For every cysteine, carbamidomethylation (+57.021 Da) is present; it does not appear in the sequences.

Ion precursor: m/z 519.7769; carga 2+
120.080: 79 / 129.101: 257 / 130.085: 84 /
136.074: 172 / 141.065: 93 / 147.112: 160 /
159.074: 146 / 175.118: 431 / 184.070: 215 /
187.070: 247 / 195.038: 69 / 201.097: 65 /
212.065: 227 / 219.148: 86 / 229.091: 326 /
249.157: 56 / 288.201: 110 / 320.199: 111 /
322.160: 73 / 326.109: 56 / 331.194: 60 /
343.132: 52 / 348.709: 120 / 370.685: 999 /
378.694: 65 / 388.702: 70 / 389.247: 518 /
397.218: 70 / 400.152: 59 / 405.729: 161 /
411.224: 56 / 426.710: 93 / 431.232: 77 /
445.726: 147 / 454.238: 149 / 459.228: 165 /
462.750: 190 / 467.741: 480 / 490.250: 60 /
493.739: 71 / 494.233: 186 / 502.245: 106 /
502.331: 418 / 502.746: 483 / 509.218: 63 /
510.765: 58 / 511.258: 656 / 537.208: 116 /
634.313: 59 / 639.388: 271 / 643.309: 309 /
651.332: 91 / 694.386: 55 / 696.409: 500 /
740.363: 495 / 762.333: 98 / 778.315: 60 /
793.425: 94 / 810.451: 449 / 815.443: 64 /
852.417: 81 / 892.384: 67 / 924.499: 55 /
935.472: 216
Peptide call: unassigned
Measured neutral mass: 1037.539 Da

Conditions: Protease used: trypsin. For these measurements the instrument was Orbitrap Exploris 480 and fragmentation was done by HCD.